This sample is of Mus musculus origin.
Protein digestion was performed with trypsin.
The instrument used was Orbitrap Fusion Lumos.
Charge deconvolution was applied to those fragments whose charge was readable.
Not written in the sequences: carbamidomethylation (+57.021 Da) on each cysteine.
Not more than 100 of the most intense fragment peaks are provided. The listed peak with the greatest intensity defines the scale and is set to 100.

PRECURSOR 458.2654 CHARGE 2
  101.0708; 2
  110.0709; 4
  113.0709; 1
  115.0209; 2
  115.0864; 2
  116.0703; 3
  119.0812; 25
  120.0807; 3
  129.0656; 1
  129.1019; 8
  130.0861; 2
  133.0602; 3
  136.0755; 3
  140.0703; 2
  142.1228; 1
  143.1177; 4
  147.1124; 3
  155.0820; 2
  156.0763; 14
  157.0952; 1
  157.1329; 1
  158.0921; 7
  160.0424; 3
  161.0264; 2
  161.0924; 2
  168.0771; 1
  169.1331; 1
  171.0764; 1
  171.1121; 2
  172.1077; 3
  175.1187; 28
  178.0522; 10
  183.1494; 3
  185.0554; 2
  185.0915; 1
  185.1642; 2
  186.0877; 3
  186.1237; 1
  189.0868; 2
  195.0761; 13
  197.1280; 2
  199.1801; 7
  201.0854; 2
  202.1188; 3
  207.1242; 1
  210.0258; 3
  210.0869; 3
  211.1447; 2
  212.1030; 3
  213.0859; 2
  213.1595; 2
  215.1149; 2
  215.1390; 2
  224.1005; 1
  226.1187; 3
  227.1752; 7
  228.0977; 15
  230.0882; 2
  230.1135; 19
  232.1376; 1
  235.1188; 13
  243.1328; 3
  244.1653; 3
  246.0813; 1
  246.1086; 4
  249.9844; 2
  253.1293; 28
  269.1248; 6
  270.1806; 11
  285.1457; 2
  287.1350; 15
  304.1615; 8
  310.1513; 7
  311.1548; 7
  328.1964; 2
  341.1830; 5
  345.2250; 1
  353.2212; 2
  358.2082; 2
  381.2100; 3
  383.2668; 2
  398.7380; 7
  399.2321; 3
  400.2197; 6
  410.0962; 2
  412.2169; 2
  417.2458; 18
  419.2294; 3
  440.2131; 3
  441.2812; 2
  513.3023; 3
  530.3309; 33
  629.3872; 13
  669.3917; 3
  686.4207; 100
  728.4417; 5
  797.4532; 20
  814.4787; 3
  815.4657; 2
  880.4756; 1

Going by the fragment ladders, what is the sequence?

A neutral mass of 914.516 Da follows from the precursor at m/z 458.2654 with charge 2+.

y series, C-terminal residue first, counted from water plus a proton (19.018):
y1 175.1187: +156.1009 = R
y2 304.1615: +129.0428 = E
y3 417.2458: +113.0843 = L/I
y4 530.3309: +113.0851 = L/I
y ion 686.4207: +156.0898 = a gap that fits R, or G + V (order open)
y ion 814.4787: +128.0580 = Q
Remaining mass between the last y ion and MH+: 101.04 = T

The b series is read from the N-terminus and starts from a proton (1.007):
b2 230.1135: +229.1062 = a gap that fits Q + T (order open)
b3 287.1350: +57.0215 = G

b 287.1350 plus y 530.3309 differs from the neutral mass plus two protons by 99.06 = V

Peptide match TQGVLLER; calc. mass 914.519 Da. The mass differences alone cannot distinguish L from I.

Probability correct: 99%
Peaks accounted for: y1+ = 175.12, y2+ = 304.16, y3+ = 417.25, y4+ = 530.33, y6+ = 686.42, y7+ = 814.48, b2+ = 230.11, b3+ = 287.14, y1-NH3+ = 158.09, y3-H2O+ = 399.23, y3-NH3+ = 400.22, y4-NH3+ = 513.30, y6-NH3+ = 669.39, y7-NH3+ = 797.45, y7-H2O++ = 398.74, b2-H2O+ = 212.10, b2-NH3+ = 213.09, b3-H2O+ = 269.12, a2+ = 202.12, VL-CO internal = 185.16, QG internal = 186.09, LL-CO internal = 199.18, VL internal = 213.16, LE-CO internal = 215.14, LL internal = 227.18, LE internal = 243.13, GVL internal = 270.18, GVLL internal = 383.27, Imm-Q = 101.07